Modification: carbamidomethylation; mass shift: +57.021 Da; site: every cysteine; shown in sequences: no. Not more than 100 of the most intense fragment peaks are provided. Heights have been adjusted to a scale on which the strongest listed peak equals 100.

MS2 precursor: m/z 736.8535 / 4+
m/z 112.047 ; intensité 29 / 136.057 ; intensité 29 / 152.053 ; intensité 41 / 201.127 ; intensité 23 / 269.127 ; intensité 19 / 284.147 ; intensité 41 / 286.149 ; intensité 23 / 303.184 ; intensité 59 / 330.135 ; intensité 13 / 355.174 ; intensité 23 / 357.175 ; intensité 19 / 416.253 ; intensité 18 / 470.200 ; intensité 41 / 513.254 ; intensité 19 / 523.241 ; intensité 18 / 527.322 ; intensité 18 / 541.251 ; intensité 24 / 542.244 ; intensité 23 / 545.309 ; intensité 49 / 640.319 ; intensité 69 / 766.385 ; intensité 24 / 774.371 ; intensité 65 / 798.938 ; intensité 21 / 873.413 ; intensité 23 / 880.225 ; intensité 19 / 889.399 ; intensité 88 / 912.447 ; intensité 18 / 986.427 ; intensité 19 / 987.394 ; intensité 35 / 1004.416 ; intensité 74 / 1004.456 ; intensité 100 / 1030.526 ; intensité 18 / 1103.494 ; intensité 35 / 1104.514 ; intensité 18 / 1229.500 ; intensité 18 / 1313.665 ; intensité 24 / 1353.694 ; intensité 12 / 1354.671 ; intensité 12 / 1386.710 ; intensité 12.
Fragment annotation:
303.184	y2 +QR
545.309	y4 +EI
774.371	y6 +ND
889.399	y7 +D
1004.416	y8 +D
1103.494	y9 +V
355.174	b3 +PWA
470.200	b4 +D
541.251	b5 +A
640.319	b6 +V
1354.671	b12
286.149	y2-NH3
986.427	y8-H2O
987.394	y8-NH3
912.447	b18-H2O 2+
357.175	ADAV internal
Possible peptides:
1) PWADAVISNRPFAGNTGSVDDNDEIQR (prob. 0.90)
Mods: none | Mass error: +3.4 ppm | Bonds covered: 11 of 26 | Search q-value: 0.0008 | From protein: Putative acyl-CoA thioester hydrolase YbhC (ybhC, P46130) | Observed mass: 2943.385 Da

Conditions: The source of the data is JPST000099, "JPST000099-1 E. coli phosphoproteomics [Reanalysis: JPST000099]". The material is from Escherichia coli. Sample details: extract: phosphopeptide enrichment. Enzyme: trypsin. Measured on TripleTOF 5600.